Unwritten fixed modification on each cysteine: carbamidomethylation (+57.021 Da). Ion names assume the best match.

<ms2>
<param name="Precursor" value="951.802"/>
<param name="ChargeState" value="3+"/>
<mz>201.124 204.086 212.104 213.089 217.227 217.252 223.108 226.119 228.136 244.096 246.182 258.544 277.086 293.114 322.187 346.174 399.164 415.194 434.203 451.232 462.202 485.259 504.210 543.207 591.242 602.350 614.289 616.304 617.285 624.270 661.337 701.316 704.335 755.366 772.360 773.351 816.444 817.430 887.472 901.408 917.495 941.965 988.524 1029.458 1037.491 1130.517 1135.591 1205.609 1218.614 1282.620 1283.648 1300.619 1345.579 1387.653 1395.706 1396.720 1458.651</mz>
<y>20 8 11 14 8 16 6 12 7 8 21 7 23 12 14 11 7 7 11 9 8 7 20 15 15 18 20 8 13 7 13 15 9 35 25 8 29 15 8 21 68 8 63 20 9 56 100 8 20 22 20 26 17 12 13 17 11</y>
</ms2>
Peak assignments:
- 226.12: y3++
- 322.19: y2+
- 434.20: b4+
- 451.23: y3+
- 614.29: y4+
- 661.34: b6+
- 701.32: y5+
- 772.36: y6+
- 901.41: y7+
- 1029.46: y8+
- 1130.52: y9+
- 1282.62: y11-H2O+
- 1300.62: y11+
- 1387.65: y12+
Peptide candidates:
  ANFTNIIETTFTISGLTQEASYEFR (0.99)
Modifications: none; Elemental formula: C128H193N31O43; Calculated monoisotopic mass: 2852.3869 Da; Share of listed intensity explained: 27%; Bond coverage: 12 of 24; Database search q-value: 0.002; Protein match: Titin isoform X1 (ttn.1, A0AC58GHJ4); Observed mass: 2852.384 Da; Residues whose order the peaks leave open: A1-T4, N5-I6, I7-I13, G15-L16, F24-R25

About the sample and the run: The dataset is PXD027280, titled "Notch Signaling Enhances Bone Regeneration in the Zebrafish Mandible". The sample originates from Danio rerio. Sample details: material: regenerating mandible tissue. Enzyme used for proteolysis: trypsin. The peptides were measured on Q Exactive HF. Multiply charged fragments may be listed at their singly charged m/z, since the data were charge-deconvoluted.